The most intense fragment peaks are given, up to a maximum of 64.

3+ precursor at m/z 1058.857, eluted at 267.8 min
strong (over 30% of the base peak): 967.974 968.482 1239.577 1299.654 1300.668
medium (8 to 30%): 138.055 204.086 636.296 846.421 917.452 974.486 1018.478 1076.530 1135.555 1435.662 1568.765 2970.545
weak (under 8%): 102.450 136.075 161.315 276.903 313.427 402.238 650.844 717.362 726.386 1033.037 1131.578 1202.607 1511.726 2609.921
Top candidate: KSDLFQEDLYPPTAGPDPALTAEEWLGGR picked at isotope +1
How sure: 0.90
Runners-up: none in contention
PTMs: none
Chemical formula: C143H213N35O47
Cleavages seen: 12 of 28
From protein: Coronin-1A (CORO1A, P31146)
Position in protein: 355-383
Taxon: Homo sapiens
Measured neutral mass: 3173.549 Da (M+1 peak)
Assigned peaks: {"imm. Y": 136.075, "y4": 402.238, "y6": 717.362, "y7": 846.421, "y8": 917.452, "y19^2": 967.974, "y19^2+i": 968.482, "y9": 1018.478, "b9": 1076.530, "y10": 1131.578, "y11": 1202.607, "b10": 1239.577, "y12": 1299.654, "y12+i": 1300.668, "y14": 1511.726, "y15": 1568.765}

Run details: Species of origin: Homo sapiens. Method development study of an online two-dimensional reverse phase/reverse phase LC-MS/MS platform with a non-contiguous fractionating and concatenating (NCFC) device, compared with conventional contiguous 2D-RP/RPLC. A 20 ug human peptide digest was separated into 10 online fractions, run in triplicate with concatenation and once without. The sample: fraction: 07. Proteolysis was carried out with trypsin. The spectra were recorded with HCD fragmentation.